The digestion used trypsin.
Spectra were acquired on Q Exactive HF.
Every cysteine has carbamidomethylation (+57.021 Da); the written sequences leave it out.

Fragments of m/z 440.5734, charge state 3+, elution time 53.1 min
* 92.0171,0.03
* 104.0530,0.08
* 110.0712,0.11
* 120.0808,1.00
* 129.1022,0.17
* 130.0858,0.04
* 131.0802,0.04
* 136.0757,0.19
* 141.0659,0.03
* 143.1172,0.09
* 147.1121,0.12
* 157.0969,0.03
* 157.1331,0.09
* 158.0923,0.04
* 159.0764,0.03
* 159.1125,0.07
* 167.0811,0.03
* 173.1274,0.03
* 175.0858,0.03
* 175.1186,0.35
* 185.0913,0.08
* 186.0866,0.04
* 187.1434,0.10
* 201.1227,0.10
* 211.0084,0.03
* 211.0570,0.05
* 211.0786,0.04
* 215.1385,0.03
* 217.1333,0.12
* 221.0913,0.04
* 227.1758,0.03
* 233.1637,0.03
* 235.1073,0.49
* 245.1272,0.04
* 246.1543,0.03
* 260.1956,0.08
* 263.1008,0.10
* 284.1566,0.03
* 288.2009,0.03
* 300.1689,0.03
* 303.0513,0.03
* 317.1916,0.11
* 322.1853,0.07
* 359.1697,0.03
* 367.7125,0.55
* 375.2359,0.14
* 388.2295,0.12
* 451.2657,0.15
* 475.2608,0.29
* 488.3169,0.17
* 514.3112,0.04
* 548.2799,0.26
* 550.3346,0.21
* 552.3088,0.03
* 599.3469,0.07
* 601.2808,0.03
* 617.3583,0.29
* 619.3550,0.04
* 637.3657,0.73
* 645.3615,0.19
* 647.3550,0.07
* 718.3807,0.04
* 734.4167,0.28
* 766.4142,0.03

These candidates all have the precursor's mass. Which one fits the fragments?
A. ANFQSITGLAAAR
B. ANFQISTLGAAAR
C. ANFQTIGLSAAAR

C
Ion types: b and y; matched: 5 for A, 5 for B and 7 for C.

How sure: 99%
Fragment annotation: 120.08: immonium F | 158.09: a2 | 175.12: y1 | 186.09: b2 | 246.15: y2 | 300.17: y3-NH3 | 317.19: y3 | 388.23: y4 | 475.26: y5 | 645.36: y7
Likely also present: FPSVYLR, 2+, precursor 441.25. Ions: 245.13: b2 | 288.20: y2 | 451.27: y3 | 550.33: y4 | 637.37: y5 | 734.42: y6